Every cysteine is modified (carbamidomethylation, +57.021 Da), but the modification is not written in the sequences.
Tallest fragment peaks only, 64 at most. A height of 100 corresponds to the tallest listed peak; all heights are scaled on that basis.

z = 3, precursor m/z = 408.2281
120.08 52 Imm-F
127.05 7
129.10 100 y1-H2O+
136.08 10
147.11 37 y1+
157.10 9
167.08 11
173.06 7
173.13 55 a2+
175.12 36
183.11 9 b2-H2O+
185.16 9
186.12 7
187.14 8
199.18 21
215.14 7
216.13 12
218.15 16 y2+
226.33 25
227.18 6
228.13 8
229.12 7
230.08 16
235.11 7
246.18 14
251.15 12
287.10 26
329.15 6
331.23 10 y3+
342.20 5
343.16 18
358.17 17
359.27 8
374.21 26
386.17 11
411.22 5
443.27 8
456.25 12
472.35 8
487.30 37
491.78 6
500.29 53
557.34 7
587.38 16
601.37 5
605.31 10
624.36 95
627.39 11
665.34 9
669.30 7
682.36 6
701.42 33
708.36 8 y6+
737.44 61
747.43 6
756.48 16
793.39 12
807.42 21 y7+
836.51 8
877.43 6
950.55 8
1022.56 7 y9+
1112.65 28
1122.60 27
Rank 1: TVSKVDDFLAK
Match confidence: high, 90%
Bond coverage: 6 of 10 | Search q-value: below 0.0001 | Precursor neutral mass: 1221.662 Da | Order not shown by the fragments: T1-V2, S3-K4, D6-F8
Likely also present: VGDNVLHLAQR (3+, m/z 407.89): 157.10 -> b2+; 175.12 -> y1+; 374.21 -> y3+; 386.17 -> b4+; 487.30 -> y4+; 624.36 -> y5+; 737.44 -> y6+; 836.51 -> y7+; 950.55 -> y8+; 1122.60 -> y10+

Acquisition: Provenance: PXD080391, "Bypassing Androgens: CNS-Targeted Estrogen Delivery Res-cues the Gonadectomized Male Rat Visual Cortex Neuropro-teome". Taxonomy: Rattus norvegicus. Visual cortex homogenized in 8 M urea, reduced, alkylated, trypsin digested, C18 cleanup; nanoLC on PepMap Neo C18 with Orbitrap Exploris 480, positive mode, DDA (90 min gradient) and DIA (60 min, variable 8 m/z windows). Experimental condition: strain: Brown Norway; material: visual cortex; treatment: orchiectomy. Protease: trypsin. Instrument for these spectra: Orbitrap Exploris 480.